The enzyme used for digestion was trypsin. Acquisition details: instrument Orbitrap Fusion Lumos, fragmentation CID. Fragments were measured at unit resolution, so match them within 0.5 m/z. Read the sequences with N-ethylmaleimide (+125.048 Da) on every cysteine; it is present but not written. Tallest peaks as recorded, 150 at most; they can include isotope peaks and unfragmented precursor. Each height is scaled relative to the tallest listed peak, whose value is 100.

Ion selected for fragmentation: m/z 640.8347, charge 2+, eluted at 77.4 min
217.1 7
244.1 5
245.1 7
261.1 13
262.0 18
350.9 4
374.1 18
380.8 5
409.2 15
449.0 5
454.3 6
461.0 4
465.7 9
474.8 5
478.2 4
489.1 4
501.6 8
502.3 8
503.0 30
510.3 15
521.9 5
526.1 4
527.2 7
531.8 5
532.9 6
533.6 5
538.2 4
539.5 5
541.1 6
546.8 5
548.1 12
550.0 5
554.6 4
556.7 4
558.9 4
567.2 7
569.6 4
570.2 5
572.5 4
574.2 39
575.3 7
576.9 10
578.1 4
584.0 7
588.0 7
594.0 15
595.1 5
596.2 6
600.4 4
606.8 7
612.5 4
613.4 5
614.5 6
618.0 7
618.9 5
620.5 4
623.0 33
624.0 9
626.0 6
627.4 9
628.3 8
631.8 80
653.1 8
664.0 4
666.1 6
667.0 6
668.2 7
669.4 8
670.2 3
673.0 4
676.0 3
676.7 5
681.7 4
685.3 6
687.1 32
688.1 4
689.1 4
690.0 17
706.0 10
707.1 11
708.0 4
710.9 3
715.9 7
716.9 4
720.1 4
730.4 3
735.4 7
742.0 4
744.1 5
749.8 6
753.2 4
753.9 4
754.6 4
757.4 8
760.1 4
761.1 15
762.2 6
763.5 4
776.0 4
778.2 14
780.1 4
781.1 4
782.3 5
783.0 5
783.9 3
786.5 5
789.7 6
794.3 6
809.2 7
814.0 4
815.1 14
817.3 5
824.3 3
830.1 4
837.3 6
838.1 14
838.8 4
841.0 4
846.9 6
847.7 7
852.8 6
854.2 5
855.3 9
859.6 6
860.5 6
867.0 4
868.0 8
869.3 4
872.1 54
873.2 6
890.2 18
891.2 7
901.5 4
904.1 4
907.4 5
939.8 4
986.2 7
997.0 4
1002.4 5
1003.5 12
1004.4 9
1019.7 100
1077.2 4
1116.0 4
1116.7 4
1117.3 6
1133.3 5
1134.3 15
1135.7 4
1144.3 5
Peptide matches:
1) FNFGQLAELNK (confident)
Calculated monoisotopic mass: 1279.6561 Da; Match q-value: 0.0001; Order not fixed by the main ion series: F1-N2
Matched peaks: 261.1 y2, 262.0 b2, 374.1 y3, 409.2 b3, 449.0 b4-NH3, 503.0 y4, 510.3 y9++, 574.2 y5, 575.3 y5 iso1, 594.0 b5, 595.1 b5 iso1, 631.8 parent-H2O++, 687.1 y6, 688.1 y6 iso1, 689.1 b6-H2O, 690.0 b6-NH3, 707.1 b6, 708.0 b6 iso1, 760.1 b7-H2O, 761.1 b7-NH3, 762.2 b7-NH3 iso1, 778.2 b7, 815.1 y7, 855.3 y8-NH3, 872.1 y8, 873.2 y8 iso1, 890.2 b8-NH3, 891.2 b8-NH3 iso1, 1019.7 y9, 1117.3 b10-NH3, 1134.3 b10